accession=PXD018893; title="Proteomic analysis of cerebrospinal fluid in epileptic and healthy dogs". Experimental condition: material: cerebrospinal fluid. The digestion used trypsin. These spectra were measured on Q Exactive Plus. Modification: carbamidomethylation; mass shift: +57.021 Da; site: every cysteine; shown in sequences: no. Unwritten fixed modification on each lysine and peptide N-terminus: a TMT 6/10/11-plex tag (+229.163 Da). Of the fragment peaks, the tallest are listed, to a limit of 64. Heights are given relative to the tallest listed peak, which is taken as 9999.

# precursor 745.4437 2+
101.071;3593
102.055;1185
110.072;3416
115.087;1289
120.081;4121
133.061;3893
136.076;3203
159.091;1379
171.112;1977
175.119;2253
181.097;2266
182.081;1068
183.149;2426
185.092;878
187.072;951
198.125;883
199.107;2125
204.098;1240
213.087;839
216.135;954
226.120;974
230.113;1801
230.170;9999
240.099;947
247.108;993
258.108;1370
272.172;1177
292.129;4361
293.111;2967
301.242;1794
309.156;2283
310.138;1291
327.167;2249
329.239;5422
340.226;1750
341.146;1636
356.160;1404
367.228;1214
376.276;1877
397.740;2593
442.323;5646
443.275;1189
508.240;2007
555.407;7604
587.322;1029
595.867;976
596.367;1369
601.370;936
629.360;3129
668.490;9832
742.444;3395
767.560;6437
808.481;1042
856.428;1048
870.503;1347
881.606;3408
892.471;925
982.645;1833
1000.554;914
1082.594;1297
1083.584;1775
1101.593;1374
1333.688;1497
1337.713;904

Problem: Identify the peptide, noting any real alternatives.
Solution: VIILVNTPTQY (99%)

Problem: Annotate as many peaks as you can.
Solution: 101.071 is Imm-Q | 136.076 is Imm-Y | 182.081 is y1 | 230.170 is tag ion | 292.129 is y2-H2O | 293.111 is y2-NH3 | 301.242 is a1 | 309.156 is int(PTQ-H2O) | 310.138 is y2 | 327.167 is int(PTQ) | 329.239 is b1 | 442.323 is b2 | 508.240 is y4 | 555.407 is b3 | 668.490 is b4 | 767.560 is b5 | 881.606 is b6 | 982.645 is b7

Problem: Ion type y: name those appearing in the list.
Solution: y1, y2 and y4.